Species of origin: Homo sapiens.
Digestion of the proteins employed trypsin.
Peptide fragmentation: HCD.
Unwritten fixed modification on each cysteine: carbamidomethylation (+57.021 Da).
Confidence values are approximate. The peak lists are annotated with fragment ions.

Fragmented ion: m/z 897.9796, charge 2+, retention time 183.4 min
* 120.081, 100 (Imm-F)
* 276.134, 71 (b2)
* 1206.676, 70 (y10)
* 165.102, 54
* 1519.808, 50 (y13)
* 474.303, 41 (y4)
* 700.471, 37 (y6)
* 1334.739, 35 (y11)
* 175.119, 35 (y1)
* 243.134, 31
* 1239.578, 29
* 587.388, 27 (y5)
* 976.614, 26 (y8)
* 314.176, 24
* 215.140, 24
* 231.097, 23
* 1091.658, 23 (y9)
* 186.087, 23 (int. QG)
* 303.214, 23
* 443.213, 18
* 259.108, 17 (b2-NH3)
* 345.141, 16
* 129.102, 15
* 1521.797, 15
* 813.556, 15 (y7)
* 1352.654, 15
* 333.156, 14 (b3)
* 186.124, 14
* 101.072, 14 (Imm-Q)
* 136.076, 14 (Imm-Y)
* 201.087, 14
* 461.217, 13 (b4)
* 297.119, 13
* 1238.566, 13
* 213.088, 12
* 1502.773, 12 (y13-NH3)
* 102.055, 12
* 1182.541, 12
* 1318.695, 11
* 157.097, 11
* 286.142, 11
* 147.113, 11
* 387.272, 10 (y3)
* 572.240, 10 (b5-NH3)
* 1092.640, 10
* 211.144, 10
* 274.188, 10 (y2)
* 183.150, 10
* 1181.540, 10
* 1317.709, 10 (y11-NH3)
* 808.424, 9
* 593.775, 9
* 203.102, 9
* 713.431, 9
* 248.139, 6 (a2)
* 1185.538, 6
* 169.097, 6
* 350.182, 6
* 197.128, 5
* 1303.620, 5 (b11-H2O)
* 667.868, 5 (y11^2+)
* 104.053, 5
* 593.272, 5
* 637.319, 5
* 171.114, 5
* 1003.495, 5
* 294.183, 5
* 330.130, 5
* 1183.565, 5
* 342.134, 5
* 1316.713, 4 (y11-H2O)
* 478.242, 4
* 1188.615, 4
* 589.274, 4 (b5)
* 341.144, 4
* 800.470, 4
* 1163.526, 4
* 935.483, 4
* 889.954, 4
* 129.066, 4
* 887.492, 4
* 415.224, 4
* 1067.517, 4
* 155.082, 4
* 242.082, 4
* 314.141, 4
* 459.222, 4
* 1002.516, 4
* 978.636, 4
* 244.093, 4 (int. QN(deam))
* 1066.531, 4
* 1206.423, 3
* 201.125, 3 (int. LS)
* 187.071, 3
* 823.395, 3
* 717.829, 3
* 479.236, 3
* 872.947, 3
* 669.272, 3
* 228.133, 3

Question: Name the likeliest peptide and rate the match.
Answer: FQGQQN(deam)DYILLSLVR
P(correct): 0.90
Other contenders: none found

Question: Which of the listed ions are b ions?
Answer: b2, b3, b4 and b5.

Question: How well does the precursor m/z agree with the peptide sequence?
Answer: From the calculated m/z, 897.9729, an error of +7.5 ppm follows.

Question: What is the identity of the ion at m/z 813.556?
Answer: Assignment for m/z 813.556: y7, i.e. the last 7 residues (ILLSLVR), charge 1+.

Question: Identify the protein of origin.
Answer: RNA helicase aquarius (AQR, O60306), residues 1263 to 1277.